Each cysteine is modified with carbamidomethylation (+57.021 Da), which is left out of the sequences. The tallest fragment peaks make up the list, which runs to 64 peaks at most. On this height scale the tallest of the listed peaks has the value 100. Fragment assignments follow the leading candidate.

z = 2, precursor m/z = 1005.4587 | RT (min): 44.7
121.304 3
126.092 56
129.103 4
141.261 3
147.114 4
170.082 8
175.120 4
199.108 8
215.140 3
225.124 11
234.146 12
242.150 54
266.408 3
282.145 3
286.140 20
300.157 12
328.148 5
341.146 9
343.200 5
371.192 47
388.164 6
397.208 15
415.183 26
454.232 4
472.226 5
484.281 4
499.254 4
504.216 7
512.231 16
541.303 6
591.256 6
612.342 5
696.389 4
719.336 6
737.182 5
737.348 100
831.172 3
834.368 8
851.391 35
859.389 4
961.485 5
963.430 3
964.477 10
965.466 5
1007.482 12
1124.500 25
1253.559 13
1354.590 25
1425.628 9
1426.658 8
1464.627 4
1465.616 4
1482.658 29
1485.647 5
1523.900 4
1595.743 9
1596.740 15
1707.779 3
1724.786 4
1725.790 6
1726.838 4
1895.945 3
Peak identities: {"147.114": "y_1", "234.146": "y_2", "397.208": "y_3", "512.231": "y_4", "737.348": "y_6", "851.391": "y_7", "964.477": "y_8", "1124.500": "y_9", "1253.559": "y_10", "1354.590": "y_11", "1425.628": "y_12", "1482.658": "y_13", "1595.743": "y_14", "1724.786": "y_15", "286.140": "b_2", "415.183": "b_3", "129.103": "y_1-H2O", "719.336": "y_6-H2O", "834.368": "y_7-NH3", "1465.616": "y_13-NH3", "242.150": "LGA internal", "282.145": "ELG-H2O internal", "300.157": "ELG internal", "341.146": "PQD internal", "343.200": "LGAT internal", "371.192": "ELGA internal", "388.164": "CIN internal", "504.216": "TECI internal", "1596.740": "y_14 M+1", "1725.790": "y_15 M+1"}
Best match: AK(+86.00)ELGATECINPQDYSK
Confidence: highly likely
Close rivals: none
Mods: malonylation on K2 | Intensity explained: 72% | Cleavages seen: 14 of 16 | Protein match: Alcohol dehydrogenase 1 (Adh1, P00329) | Position in protein: 233-249 | Neutral mass: 2008.903 Da | Order taken from the database: A1-K2, P12-Q13

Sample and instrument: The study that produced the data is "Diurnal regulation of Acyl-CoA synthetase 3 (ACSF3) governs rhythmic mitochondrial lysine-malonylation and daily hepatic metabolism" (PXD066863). Species sampled: Mus musculus. Conditions of this sample: material: liver; genotype: Acsf3 knockdown (sh-Acsf3); time: 21 hour; extract: anti-malonyl-lysine antibody enrichment; spike-in: heavy SILAC liver reference mix. Protein digestion was performed with trypsin. Fragmentation was carried out by HCD, with Orbitrap Exploris 480 as the instrument.